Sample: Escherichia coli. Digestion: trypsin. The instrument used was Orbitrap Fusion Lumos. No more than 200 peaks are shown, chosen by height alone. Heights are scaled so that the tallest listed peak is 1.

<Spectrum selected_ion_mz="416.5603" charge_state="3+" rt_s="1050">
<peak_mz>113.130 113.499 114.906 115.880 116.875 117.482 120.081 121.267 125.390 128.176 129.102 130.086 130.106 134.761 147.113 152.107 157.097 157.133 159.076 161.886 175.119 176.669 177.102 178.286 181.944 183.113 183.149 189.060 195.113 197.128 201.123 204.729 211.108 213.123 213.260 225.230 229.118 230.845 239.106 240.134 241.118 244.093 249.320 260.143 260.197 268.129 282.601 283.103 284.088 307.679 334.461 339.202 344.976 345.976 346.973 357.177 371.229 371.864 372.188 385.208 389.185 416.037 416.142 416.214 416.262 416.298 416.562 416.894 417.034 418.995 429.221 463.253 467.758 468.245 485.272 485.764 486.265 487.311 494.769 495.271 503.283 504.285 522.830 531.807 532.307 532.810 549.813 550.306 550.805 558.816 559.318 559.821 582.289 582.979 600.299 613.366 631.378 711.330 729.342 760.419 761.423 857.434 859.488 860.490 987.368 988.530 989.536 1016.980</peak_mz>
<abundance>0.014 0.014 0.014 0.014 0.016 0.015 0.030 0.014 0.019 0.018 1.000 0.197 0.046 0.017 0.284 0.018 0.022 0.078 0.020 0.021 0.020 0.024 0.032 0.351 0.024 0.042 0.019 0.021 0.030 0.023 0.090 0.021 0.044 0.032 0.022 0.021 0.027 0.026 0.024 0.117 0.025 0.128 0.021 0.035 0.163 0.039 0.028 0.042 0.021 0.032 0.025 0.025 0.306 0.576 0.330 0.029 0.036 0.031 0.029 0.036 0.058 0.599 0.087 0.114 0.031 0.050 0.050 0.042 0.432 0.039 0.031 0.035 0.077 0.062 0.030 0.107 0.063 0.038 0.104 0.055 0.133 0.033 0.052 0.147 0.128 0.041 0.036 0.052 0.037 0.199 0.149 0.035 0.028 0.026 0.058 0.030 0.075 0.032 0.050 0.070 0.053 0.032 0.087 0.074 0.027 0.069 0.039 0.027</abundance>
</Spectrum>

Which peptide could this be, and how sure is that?
MKEVEKNEIK
Estimated probability: 99%

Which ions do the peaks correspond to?
  129.102 y1-H2O
  130.086 y1-NH3
  130.106 y1-H2O isotope
  147.113 y1
  260.143 b2
  260.197 y2
  307.679 y5-NH3 2+
  357.177 int NEI
  371.229 y3-H2O
  372.188 int EKN
  389.185 b3
  416.562 p 3+
  416.894 p 3+ isotope
  485.272 y4-H2O
  485.764 y8-H2O 2+
  486.265 y8-H2O 2+ isotope
  494.769 y8 2+
  495.271 y8 2+ isotope
  503.283 y4
  504.285 y4 isotope
  549.813 y9-H2O 2+
  550.306 y9-NH3 2+
  550.805 y9-NH3 2+ isotope
  558.816 y9 2+
  559.318 y9 2+ isotope
  559.821 y9 2+ 2nd isotope
  613.366 y5-H2O
  631.378 y5
  760.419 y6
  761.423 y6 isotope
  859.488 y7
  860.490 y7 isotope
  988.530 y8
  989.536 y8 isotope

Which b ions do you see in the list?
b2 and b3.